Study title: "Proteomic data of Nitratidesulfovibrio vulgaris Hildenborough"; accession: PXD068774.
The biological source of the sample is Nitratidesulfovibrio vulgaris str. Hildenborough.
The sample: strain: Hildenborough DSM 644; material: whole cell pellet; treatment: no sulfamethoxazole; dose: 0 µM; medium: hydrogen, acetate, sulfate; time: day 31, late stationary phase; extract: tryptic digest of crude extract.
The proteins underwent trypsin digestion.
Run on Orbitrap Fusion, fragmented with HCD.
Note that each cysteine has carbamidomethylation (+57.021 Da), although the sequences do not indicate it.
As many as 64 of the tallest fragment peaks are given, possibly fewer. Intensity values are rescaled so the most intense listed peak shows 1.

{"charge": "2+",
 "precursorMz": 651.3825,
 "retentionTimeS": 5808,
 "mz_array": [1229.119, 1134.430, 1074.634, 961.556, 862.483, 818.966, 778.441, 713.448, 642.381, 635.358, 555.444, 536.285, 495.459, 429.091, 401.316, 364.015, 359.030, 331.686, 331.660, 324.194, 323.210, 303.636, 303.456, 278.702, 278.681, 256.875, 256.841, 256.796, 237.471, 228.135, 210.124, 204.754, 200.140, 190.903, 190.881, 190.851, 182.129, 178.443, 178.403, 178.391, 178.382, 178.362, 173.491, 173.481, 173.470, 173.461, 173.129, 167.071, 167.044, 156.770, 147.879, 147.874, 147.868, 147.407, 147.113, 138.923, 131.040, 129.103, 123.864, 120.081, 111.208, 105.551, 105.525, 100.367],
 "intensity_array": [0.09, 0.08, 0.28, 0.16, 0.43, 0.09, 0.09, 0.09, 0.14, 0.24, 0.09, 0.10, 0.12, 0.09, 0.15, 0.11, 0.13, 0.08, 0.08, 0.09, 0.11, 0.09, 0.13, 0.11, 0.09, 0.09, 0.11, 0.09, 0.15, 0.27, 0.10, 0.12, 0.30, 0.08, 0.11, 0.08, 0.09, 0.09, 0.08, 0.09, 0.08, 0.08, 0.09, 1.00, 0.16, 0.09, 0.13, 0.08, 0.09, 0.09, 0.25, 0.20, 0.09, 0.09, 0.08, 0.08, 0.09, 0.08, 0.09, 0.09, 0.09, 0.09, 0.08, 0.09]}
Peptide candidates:
#1 QVLVNIVGNAFK: high
Chemical formula: C60H100N16O16; Backbone bonds with an ion: 6 of 11; Protein match: histidine kinase (DVU_3062, Q726P4); Organism: Nitratidesulfovibrio vulgaris; Neutral mass: 1300.750 Da; Order taken from the database: Q1-V2, N5-I6, G8-F11
Annotation: immonium F 120.081 | y1-18 129.103 | y1 147.113 | a2 200.140 | b2-18 210.124 | b2 228.135 | b3-18 323.210 | b3-17 324.194 | y5 536.285 | y6 635.358 | parent-18^2 642.381 | y8 862.483 | y9 961.556 | y10 1074.634